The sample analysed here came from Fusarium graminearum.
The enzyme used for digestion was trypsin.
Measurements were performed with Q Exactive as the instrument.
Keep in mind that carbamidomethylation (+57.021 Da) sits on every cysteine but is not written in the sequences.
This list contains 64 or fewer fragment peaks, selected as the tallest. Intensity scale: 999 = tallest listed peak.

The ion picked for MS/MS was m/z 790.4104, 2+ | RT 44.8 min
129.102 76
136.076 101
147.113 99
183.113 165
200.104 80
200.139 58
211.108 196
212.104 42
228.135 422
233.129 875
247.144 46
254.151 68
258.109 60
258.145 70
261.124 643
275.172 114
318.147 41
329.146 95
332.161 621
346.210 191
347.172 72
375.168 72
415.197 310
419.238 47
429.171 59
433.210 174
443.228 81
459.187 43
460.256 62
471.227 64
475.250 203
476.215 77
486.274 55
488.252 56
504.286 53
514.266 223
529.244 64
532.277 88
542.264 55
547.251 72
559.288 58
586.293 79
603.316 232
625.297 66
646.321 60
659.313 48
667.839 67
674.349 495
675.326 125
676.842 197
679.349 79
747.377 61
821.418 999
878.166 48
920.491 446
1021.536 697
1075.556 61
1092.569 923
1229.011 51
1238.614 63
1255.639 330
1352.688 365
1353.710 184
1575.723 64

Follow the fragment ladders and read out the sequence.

Neutral precursor mass: 1578.806 Da, from m/z 790.4104 at charge 2+.

The y series goes from the C-terminus, and its starting value is water plus a proton (19.018):
y1 147.113: +128.095 = K
y2 275.172: +128.059 = Q
y3 346.210: +71.038 = A
y4 475.250: +129.040 = E
y5 603.316: +128.066 = Q
y6 674.349: +71.033 = A
y7 821.418: +147.069 = F
y8 920.491: +99.073 = V
y9 1021.536: +101.045 = T
y10 1092.569: +71.033 = A
y11 1255.639: +163.070 = Y
y12 1352.688: +97.049 = P
Last y -> MH+ (whole peptide): 227.13 = a mass that would fit A + R, or L/I + N, or Q + V

For the b series, read from the N-terminus and start from a proton (1.007):
b2 228.135: +227.128 = a mass that would fit A + R, or L/I + N, or Q + V
b4 488.252: +260.117 = a mass that would fit L/I + M(+15.99), or P + Y
b5 559.288: +71.036 = A

Combined: <gap 227.128>PYATVFAQEAQK. These steps give only the mass of each gap.

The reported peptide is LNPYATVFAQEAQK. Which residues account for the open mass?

LN weighs 227.127, for the gap of 227.128.
Its calculated mass is 1578.804 Da, and the precursor gives 1578.806.

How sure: high
Fragment annotation:
- 129.102: y1-H2O
- 136.076: imm. Y
- 147.113: y1
- 200.104: internal AQ
- 200.139: a2
- 211.108: b2-NH3
- 212.104: internal NP
- 228.135: b2
- 233.129: internal PY-CO
- 247.144: internal VF
- 258.109: internal QE
- 258.145: y2-NH3
- 261.124: internal PY
- 275.172: y2
- 329.146: internal AQE
- 332.161: internal PYA
- 346.210: y3
- 347.172: internal FAQ
- 375.168: internal NPY
- 433.210: internal PYAT
- 460.256: a4
- 471.227: b4-NH3
- 475.250: y4
- 476.215: internal FAQE
- 488.252: b4
- 532.277: internal PYATV
- 542.264: b5-NH3
- 559.288: b5
- 586.293: y5-NH3
- 603.316: y5
- 667.839: y12-H2O++
- 674.349: y6
- 676.842: y12++
- 679.349: internal PYATVF
- 821.418: y7
- 920.491: y8
- 1021.536: y9
- 1075.556: y10-NH3
- 1092.569: y10
- 1238.614: y11-NH3
- 1255.639: y11
- 1352.688: y12